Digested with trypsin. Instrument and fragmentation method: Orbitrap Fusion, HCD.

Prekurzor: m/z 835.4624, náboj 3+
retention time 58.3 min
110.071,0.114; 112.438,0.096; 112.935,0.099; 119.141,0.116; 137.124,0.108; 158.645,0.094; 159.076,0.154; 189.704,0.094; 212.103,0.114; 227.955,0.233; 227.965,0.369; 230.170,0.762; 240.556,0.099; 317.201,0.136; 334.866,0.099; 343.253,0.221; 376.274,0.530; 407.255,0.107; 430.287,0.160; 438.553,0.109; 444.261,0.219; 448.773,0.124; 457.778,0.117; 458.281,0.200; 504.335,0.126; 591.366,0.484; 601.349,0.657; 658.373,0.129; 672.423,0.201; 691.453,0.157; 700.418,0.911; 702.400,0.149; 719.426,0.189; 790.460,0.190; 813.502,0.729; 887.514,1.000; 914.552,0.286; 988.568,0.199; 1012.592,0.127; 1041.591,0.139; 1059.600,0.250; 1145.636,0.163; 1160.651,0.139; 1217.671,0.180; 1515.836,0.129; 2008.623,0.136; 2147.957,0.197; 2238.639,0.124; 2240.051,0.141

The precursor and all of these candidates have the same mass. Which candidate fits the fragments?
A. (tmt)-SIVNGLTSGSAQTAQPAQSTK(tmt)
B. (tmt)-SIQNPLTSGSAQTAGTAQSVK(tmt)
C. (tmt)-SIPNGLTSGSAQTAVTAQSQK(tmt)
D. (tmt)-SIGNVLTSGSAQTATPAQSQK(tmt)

D, that is, (tmt)-SIGNVLTSGSAQTATPAQSQK(tmt). In terms of matched b and y ions, the counts are 10 for A, 3 for B, 7 for C and 17 for D.

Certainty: 0.99
Fragment ions:
* 159.076 = int. SA
* 230.170 = intact tag
* 317.201 = b1
* 376.274 = y1
* 430.287 = b2
* 444.261 = y6^2+
* 504.335 = y2
* 591.366 = y3
* 601.349 = b4
* 672.423 = a5
* 700.418 = b5
* 702.400 = y4-NH3
* 719.426 = y4
* 790.460 = y5
* 813.502 = b6
* 887.514 = y6
* 914.552 = b7
* 988.568 = y7
* 1059.600 = y8
* 1145.636 = b10
* 1160.651 = y9